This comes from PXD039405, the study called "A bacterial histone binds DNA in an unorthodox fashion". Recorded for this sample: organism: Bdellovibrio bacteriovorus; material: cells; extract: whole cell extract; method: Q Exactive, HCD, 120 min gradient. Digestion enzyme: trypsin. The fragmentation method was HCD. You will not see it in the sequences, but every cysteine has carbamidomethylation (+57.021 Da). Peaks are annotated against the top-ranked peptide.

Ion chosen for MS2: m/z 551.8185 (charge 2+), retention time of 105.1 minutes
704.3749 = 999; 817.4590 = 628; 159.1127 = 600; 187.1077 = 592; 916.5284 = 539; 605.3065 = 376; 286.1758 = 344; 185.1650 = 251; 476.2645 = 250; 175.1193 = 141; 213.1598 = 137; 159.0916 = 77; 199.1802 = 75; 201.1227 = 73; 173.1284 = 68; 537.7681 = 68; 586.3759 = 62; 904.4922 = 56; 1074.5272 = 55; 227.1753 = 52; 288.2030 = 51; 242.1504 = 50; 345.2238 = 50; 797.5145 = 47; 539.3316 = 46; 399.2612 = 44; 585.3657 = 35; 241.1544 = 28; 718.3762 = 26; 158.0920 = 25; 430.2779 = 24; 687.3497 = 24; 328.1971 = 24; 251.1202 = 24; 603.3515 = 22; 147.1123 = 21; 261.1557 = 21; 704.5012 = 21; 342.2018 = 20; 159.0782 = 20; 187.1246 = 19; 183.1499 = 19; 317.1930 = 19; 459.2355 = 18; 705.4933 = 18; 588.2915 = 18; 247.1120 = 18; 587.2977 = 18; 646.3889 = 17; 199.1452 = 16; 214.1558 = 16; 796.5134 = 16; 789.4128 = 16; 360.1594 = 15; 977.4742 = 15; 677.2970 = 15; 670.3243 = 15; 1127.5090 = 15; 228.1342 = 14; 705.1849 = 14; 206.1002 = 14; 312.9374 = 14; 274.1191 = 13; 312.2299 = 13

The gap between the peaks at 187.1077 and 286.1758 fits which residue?
The residue matching the gap of 99.0681 is valine (V), residue mass 99.0684.

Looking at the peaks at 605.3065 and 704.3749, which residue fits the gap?
Spacing 99.0684 -> valine (V), residue mass 99.0684.

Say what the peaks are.
175.1193 [y1]; 288.2030 [y2]; 345.2238 [y3]; 476.2645 [y4]; 605.3065 [y5]; 704.3749 [y6]; 817.4590 [y7]; 916.5284 [y8]; 187.1077 [b2]; 286.1758 [b3]; 399.2612 [b4]; 158.0920 [y1-NH3]; 328.1971 [y3-NH3]; 459.2355 [y4-NH3]; 587.2977 [y5-H2O]; 687.3497 [y6-NH3]; 159.1127 [a2]; 185.1650 [int(VI-CO)]; 199.1452 [int(VV)]; 213.1598 [int(VI)]; 312.2299 [int(VVI)]; 342.2018 [int(IVE)]; 360.1594 [int(VEM)]

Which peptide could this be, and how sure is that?
SVVIVEMGLR - 0.99

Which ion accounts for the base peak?
m/z 704.3749 is due to y6, that is, the last 6 residues (VEMGLR), charge 1+.